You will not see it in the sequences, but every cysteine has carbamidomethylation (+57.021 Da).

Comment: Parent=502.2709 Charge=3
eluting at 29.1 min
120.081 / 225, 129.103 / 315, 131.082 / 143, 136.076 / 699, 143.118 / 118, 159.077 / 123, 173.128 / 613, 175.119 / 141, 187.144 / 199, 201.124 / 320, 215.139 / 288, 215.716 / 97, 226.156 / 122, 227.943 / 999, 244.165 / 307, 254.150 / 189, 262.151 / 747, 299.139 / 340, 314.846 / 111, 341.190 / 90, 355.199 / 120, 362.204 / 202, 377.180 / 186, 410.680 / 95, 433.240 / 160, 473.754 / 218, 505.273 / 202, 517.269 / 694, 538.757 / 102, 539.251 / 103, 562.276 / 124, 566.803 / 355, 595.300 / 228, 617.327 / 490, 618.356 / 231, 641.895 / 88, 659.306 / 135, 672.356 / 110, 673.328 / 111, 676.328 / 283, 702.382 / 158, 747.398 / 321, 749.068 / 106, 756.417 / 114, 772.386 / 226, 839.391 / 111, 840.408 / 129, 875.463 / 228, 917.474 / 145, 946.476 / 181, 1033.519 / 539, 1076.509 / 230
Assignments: y1 (175.119); y2 (262.151); y3 (377.180); y4 (505.273); y5 (618.356); y6 (747.398); y7 (875.463); y8^2 (473.754); y9 (1033.519); y9^2 (517.269); y10^2 (566.803); y11^2 (617.327); b2 (159.077); b3-18 (254.150); b4-18 (355.199); a2 (131.082); a3 (244.165); internal TV-28 (173.128); internal TI-28 (187.144); internal TV (201.124); internal TI (215.139)
ID: GTITVSAQELKDSR
Estimated probability: 0.99
Next best: none
Elemental formula: C62H109N19O24 | Error: +1.1 ppm | Bond coverage: 12 of 13 | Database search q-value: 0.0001 | Protein: Copine-1 (Cpne1, Q8C166) | Residues the ladder does not order: G1-T2

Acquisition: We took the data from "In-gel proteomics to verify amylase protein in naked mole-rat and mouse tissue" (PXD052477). Organisms in this study: Mus musculus and Heterocephalus glaber. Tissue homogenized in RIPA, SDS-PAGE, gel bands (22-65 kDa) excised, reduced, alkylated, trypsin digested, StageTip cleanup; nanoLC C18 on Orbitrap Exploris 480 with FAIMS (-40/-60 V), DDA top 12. Digestion protease: trypsin. The peptide ions were fragmented by HCD; the mass spectrometer was Orbitrap Exploris 480.